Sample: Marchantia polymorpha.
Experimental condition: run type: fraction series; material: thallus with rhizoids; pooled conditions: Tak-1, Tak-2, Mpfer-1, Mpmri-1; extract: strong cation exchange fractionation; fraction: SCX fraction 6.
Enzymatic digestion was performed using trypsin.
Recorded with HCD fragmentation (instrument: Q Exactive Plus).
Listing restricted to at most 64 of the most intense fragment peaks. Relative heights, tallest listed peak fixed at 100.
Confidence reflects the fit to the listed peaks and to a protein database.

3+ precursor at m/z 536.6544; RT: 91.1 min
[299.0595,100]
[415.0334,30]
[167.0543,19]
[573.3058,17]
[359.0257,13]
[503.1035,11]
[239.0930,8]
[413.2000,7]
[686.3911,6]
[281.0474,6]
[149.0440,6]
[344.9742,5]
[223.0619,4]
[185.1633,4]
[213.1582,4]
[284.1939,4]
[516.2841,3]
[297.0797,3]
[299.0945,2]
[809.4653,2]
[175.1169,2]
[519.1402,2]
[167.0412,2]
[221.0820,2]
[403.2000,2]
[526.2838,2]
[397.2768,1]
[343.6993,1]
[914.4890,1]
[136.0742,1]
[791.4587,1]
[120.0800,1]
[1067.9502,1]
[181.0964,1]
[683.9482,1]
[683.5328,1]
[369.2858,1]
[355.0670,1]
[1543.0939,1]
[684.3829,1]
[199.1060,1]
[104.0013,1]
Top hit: VLALPTVDLIGINNR
How sure: high, 99%
Molecular formula: C72H126N20O21
Theoretical neutral mass: 1606.9406 Da
Share of listed intensity explained: 17%
Bond coverage: 10 of 14
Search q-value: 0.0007
Measured neutral mass: 1606.941 Da
Order taken from the database: V1-L2, P5-V7
Matched peaks:
[299.0595,100] "?"
[415.0334,30] "?"
[167.0543,19] "?"
[573.3058,17] "y5"
[359.0257,13] "?"
[503.1035,11] "?"
[239.0930,8] "?"
[413.2000,7] "?"
[686.3911,6] "y6"
[281.0474,6] "?"
[149.0440,6] "?"
[344.9742,5] "?"
[223.0619,4] "?"
[185.1633,4] "a2"
[213.1582,4] "b2"
[284.1939,4] "b3"
[516.2841,3] "y4"
[297.0797,3] "?"
[299.0945,2] "?"
[809.4653,2] "b8"
[175.1169,2] "y1"
[519.1402,2] "?"
[167.0412,2] "?"
[221.0820,2] "?"
[403.2000,2] "y3"
[526.2838,2] "?"
[397.2768,1] "b4"
[343.6993,1] "y6++"
[914.4890,1] "y8"
[136.0742,1] "?"
[791.4587,1] "b8-H2O"
[120.0800,1] "?"
[1067.9502,1] "?"
[181.0964,1] "?"
[683.9482,1] "?"
[683.5328,1] "?"
[369.2858,1] "?"
[355.0670,1] "?"
[1543.0939,1] "?"
[684.3829,1] "?"
[199.1060,1] "?"
[104.0013,1] "?"